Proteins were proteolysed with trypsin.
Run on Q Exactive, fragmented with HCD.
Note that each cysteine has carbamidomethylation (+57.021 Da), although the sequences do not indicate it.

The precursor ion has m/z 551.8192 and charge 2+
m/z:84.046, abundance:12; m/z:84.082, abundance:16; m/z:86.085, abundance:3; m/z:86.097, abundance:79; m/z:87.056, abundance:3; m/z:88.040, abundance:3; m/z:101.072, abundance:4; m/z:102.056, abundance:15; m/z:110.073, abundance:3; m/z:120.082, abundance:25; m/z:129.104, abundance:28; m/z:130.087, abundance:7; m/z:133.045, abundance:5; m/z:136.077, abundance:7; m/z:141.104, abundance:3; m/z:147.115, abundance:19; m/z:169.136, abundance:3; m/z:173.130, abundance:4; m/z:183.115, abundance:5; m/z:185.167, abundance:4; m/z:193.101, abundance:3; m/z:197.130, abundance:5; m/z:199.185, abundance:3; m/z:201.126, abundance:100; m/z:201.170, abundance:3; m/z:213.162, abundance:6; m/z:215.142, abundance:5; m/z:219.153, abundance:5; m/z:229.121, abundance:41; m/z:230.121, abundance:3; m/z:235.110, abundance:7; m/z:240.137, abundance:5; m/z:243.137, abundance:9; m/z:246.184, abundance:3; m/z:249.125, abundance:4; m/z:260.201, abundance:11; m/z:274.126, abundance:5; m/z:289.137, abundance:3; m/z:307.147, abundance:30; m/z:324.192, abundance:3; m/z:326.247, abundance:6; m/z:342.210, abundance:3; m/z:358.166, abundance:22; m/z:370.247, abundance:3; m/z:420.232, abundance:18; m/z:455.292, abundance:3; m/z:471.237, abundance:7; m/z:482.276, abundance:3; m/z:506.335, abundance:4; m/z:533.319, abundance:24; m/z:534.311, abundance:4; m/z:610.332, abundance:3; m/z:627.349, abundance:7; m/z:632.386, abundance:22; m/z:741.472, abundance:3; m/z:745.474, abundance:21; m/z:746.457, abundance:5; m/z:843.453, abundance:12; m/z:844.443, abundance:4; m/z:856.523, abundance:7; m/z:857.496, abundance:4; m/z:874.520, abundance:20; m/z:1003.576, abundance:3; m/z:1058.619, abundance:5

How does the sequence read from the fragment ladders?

The 2+ precursor ion, m/z 551.8192, has neutral mass 1101.624 Da.

y-ion ladder, read starting at the C-terminus, from H2O plus a proton (19.018):
y1 147.115: +128.097 = K
y2 307.147: +160.032 = C(+57.02)
y3 420.232: +113.085 = L/I
y4 533.319: +113.087 = L/I
y5 632.386: +99.067 = V
y6 745.474: +113.088 = L/I
y7 874.520: +129.046 = E
End of the y ladder to MH+: 228.11 = tentatively D + L/I, or E + V, or M + P, order unknown

Beginning at a proton (1.007), read the b ions from the N-terminus:
b2 229.121: +228.114 = tentatively D + L/I, or E + V, order unknown
b3 358.166: +129.045 = E

From these steps alone: <gap 228.114>ELVLLCK. Leu and Ile weigh the same, so both are written L.

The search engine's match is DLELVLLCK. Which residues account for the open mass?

DL accounts for the 228.114 gap (calc. 228.111).
Calculated mass 1101.610 Da; observed 1101.624 Da.

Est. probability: 0.99
Identified fragments: 84.046 is immonium E-H2O, 84.082 is immonium K-NH3, 86.097 is immonium L/I, 88.040 is a(1)+, 102.056 is immonium E, 129.104 is y(1)-H2O+, 130.087 is y(1)-NH3+, 133.045 is immonium C(cam), 147.115 is y(1)+, 185.167 is internal LV-CO, 201.126 is a(2)+, 213.162 is internal LV, 215.142 is internal LE-CO, 229.121 is b(2)+, 243.137 is internal LE, 274.126 is internal LC, 289.137 is y(2)-H2O+, 307.147 is y(2)+, 326.247 is internal LVL, 358.166 is b(3)+, 420.232 is y(3)+, 455.292 is internal LELV, 533.319 is y(4)+, 632.386 is y(5)+, 745.474 is y(6)+, 857.496 is y(7)-NH3+, 874.520 is y(7)+